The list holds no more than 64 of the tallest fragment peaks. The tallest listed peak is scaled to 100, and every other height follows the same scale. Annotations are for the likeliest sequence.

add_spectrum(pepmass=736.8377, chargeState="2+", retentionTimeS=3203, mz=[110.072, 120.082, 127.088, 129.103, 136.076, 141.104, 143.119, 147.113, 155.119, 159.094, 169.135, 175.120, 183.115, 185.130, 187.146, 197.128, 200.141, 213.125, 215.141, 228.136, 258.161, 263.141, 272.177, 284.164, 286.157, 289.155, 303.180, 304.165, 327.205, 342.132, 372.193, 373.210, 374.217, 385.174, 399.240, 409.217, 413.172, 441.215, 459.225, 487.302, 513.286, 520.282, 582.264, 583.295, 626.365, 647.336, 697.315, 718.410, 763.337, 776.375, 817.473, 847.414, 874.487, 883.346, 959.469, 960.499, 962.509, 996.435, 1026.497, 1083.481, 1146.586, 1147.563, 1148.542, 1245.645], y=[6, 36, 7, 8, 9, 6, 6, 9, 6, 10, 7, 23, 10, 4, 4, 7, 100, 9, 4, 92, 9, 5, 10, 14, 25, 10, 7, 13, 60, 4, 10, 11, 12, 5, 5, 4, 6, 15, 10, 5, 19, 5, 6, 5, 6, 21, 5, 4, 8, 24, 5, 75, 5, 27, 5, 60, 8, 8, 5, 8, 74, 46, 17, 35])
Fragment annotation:
175.120 → y1
304.165 → y2
883.346 → y7
996.435 → y8
289.155 → b2
647.336 → b6
776.375 → b7
372.193 → b3-H2O
459.225 → b4-H2O
120.082 → Imm-F
136.076 → Imm-Y
Proposed peptide: [Formyl]-IFTSIGEDYDER (highly likely)
Molecular formula: C64H93N15O25
Precursor error: +9.6 ppm
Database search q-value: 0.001
Source protein: Prohibitin 1 (PHB1, P35232)
Location: 106-117
Precursor neutral mass: 1471.661 Da
Order not fixed by the main ion series: I1-F2, T3-S4, D8-D10

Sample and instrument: The biological material was derived from Homo sapiens. Sample conditions: material: kidney biopsy, formalin-fixed paraffin-embedded; clinical group: focal segmental glomerulosclerosis (children). The proteins had been digested by trypsin. Instrument: Q Exactive HF, HCD.